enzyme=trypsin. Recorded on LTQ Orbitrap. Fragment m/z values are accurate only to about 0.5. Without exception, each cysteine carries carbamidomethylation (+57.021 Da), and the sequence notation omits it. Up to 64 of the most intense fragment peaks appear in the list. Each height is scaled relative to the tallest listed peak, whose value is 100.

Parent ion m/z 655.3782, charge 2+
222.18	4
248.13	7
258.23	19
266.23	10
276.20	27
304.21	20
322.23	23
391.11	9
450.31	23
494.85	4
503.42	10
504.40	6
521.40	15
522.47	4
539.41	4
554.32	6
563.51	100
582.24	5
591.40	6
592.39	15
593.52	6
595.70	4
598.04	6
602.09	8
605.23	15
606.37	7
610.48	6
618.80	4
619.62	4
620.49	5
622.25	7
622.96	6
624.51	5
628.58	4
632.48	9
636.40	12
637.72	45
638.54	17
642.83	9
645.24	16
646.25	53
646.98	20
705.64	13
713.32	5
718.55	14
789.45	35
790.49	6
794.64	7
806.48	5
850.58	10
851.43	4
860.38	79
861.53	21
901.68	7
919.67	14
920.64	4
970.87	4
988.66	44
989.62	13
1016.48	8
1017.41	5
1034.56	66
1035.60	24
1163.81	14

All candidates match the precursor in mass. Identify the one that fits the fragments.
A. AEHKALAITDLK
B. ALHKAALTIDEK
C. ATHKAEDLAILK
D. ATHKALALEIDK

B
Matches among the b and y ions: 3 for A, 21 for B, 4 for C and 6 for D.

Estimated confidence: 99%
Peak annotations:
- 563.51: y10^2
- 860.38: y8
- 1034.56: b10
- 646.25: p-18^2
- 988.66: y9
- 789.45: y7
- 276.20: y2
- 1035.60: b10 13C
- 322.23: b3
- 450.31: b4
- 861.53: y8 13C
- 304.21: b3-18
- 258.23: y2-18
- 521.40: b5
- 605.23: y5
- 592.39: b6
- 718.55: y6
- 1163.81: b11
- 919.67: b9
- 705.64: b7
- 989.62: y9 13C
- 503.42: b5-18
- 391.11: y3
- 1016.48: b10-18
- 901.68: b9-18
- 606.37: y5 13C
- 790.49: y7 13C
- 593.52: b6 13C
- 1017.41: b10-18 13C
- 806.48: b8
- 920.64: b9 13C
- 522.47: b5 13C
- 494.85: y9^2